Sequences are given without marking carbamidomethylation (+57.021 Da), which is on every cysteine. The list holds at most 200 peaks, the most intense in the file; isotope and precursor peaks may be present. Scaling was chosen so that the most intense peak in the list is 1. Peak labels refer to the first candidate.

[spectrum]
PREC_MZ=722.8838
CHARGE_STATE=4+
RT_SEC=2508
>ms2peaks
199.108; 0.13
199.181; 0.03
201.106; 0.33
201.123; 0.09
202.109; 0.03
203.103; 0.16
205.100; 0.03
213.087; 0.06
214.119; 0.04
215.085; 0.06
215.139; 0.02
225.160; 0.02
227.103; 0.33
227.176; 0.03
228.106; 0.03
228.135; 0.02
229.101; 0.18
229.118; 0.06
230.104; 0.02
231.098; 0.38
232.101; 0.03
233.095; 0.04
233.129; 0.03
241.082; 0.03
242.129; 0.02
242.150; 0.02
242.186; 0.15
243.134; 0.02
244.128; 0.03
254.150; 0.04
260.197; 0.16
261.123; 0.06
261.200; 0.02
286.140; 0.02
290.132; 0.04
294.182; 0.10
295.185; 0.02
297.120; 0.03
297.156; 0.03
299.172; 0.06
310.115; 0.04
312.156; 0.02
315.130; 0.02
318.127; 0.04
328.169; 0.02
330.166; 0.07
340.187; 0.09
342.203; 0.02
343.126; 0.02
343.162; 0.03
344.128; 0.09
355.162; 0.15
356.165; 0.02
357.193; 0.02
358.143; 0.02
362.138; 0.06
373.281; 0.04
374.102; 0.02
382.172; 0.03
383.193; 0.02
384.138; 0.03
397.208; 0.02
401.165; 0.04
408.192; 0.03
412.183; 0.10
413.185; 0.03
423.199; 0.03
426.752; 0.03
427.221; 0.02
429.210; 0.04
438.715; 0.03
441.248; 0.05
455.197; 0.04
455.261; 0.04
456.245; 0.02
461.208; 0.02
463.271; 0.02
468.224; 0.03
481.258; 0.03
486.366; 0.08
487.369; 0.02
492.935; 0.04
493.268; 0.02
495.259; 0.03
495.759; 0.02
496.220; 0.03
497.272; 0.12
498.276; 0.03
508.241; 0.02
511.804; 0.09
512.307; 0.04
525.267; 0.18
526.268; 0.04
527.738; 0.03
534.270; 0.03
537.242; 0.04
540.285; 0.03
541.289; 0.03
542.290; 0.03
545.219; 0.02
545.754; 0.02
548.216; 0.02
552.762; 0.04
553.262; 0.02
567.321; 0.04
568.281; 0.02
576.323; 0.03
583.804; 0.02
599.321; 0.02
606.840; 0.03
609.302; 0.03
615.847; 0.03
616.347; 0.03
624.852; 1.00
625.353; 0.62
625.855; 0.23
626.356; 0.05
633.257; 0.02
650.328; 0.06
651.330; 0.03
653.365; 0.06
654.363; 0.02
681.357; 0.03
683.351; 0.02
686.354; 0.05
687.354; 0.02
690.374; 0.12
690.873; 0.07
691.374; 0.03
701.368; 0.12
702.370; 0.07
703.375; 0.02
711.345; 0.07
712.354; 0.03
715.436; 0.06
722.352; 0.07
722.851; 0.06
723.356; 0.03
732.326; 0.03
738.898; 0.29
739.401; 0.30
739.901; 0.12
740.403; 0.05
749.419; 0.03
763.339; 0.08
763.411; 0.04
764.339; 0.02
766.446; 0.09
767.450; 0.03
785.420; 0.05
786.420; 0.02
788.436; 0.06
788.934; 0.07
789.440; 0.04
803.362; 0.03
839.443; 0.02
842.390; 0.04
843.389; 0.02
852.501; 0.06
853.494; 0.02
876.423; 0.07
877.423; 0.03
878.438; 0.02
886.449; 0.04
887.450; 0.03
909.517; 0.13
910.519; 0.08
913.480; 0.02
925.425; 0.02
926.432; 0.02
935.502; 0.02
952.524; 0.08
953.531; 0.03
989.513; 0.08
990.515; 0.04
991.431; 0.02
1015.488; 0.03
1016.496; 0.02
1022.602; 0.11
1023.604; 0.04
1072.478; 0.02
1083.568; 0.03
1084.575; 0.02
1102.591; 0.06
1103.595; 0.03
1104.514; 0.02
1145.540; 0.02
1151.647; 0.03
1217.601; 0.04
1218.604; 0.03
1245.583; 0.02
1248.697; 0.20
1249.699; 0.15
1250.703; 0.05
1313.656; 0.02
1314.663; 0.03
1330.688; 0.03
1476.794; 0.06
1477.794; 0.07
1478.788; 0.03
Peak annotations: 260.20 [y2+], 373.28 [y3+], 486.37 [y4+], 715.44 [y6+], 852.50 [y7+], 426.75 [y7++], 909.52 [y8+], 455.26 [y8++], 1022.60 [y9+], 511.80 [y9++], 1151.65 [y10+], 576.32 [y10++], 1248.70 [y11+], 624.85 [y11++], 690.37 [y12++], 1476.79 [y13+], 738.90 [y13++], 492.94 [y13+++], 788.44 [y14++], 242.19 [b2+], 653.37 [b6+], 766.45 [b7+], 952.52 [b8+], 1083.57 [b9+], 542.29 [b9++], 1313.66 [b11+], 567.32 [y10-H2O++], 615.85 [y11-H2O++], 225.16 [b2-NH3+], 749.42 [b7-NH3+], 935.50 [b8-NH3+], 583.80 [b10-H2O++], 297.12 [int EQG-H2O], 299.17 [int QGI], 312.16 [int TEV-H2O], 315.13 [int EQG], 328.17 [int VPM], 330.17 [int TEV], 340.19 [int PEL], 342.20 [int DLL], 343.16 [int NDL], 344.13 [int MTE-H2O], 355.16 [int PEQ], 357.19 [int GIW], 358.14 [int MPE], 362.14 [int MTE], 397.21 [int PELG], 412.18 [int PEQG], 427.22 [int TEVP], 455.20 [int PMPE], 456.25 [int NDLL], 461.21 [int MTEV], 525.27 [int PEQGI], 534.27 [int PELGH], 548.22 [int WMTE], 568.28 [int PMPEL], 711.35 [int PEQGIW], 261.20 [y2+ M+1], 356.17 [int PEQ M+1], 413.19 [int PEQG M+1], 487.37 [y4+ M+1], 493.27 [y13+++ M+1], 512.31 [y9++ M+1], 526.27 [int PEQGI M+1], 616.35 [y11-H2O++ M+1], 625.35 [y11++ M+1], 625.86 [y11++ M+2], 626.36 [y11++ M+3], 654.36 [b6+ M+1], 690.87 [y12++ M+1], 691.37 [y12++ M+2], 712.35 [int PEQGIW M+1], 739.40 [y13++ M+1], 739.90 [y13++ M+2], 740.40 [y13++ M+3], 767.45 [b7+ M+1], 788.93 [y14++ M+1], 789.44 [y14++ M+2], 910.52 [y8+ M+1], 953.53 [b8+ M+1], 1023.60 [y9+ M+1], 1084.58 [b9+ M+1], 1249.70 [y11+ M+1], 1250.70 [y11+ M+2], 1314.66 [b11+ M+1], 1477.79 [y13+ M+1], 1478.79 [y13+ M+2]
Best hit: LKPEQGIWMTEVPMPELGHNDLLIK
Confidence in the match: 0.99
Modified residues: none | Chemical formula: C131H210N32O37S2 | Error: +2.9 ppm | Bonds covered: 17 of 24

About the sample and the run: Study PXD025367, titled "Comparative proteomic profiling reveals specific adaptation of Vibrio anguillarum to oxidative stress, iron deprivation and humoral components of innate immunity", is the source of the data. Sample origin: Vibrio anguillarum. The study examines how the fish pathogen Vibrio anguillarum adapts its proteome to conditions mimicking vibriosis: growth phase, oxidative stress, iron limitation and exposure to salmon serum (complement). Cell pellets and secretomes were profiled by label-free proteomics. Cleavage enzyme: trypsin. MS2 spectra: HCD, acquired on Q Exactive.